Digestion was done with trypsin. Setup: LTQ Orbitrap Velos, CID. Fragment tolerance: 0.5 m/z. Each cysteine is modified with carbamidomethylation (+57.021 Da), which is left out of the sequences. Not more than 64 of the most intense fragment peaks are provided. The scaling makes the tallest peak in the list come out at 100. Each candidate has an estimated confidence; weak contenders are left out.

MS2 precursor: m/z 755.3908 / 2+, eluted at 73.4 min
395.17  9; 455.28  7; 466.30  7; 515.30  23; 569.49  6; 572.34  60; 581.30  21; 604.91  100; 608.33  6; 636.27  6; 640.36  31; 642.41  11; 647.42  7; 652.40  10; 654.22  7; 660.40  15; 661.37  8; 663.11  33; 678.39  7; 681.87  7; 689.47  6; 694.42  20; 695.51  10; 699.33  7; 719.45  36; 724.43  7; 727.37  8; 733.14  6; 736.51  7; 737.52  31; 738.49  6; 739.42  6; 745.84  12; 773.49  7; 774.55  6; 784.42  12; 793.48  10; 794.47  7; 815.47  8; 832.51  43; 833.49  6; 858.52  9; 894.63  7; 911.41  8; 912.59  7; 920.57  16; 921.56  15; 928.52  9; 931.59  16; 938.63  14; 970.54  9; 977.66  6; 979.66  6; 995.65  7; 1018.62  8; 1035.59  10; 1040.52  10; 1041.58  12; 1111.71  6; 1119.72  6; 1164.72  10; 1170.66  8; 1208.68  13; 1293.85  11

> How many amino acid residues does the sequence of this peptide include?
14 residues.

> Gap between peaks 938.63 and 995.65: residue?
The observed gap, 57.02, agrees with the residue mass of glycine (G), 57.02.

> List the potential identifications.
LYNTSVLFGPGGER
Reliability: 99%
Other candidates: none

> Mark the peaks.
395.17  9 [?]; 455.28  7 [?]; 466.30  7 [y9++]; 515.30  23 [y5]; 569.49  6 [?]; 572.34  60 [y6]; 581.30  21 [?]; 604.91  100 [?]; 608.33  6 [?]; 636.27  6 [?]; 640.36  31 [?]; 642.41  11 [?]; 647.42  7 [?]; 652.40  10 [?]; 654.22  7 [?]; 660.40  15 [b6-H2O]; 661.37  8 [?]; 663.11  33 [?]; 678.39  7 [b6]; 681.87  7 [?]; 689.47  6 [?]; 694.42  20 [?]; 695.51  10 [?]; 699.33  7 [?]; 719.45  36 [y7]; 724.43  7 [?]; 727.37  8 [?]; 733.14  6 [?]; 736.51  7 [?]; 737.52  31 [?]; 738.49  6 [?]; 739.42  6 [?]; 745.84  12 [?]; 773.49  7 [b7-H2O]; 774.55  6 [?]; 784.42  12 [?]; 793.48  10 [?]; 794.47  7 [?]; 815.47  8 [y8-NH3]; 832.51  43 [y8]; 833.49  6 [y8 isotope]; 858.52  9 [?]; 894.63  7 [?]; 911.41  8 [?]; 912.59  7 [?]; 920.57  16 [b8-H2O]; 921.56  15 [?]; 928.52  9 [?]; 931.59  16 [y9]; 938.63  14 [b8]; 970.54  9 [?]; 977.66  6 [b9-H2O]; 979.66  6 [?]; 995.65  7 [b9]; 1018.62  8 [y10]; 1035.59  10 [?]; 1040.52  10 [?]; 1041.58  12 [?]; 1111.71  6 [?]; 1119.72  6 [y11]; 1164.72  10 [?]; 1170.66  8 [?]; 1208.68  13 [?]; 1293.85  11 [?]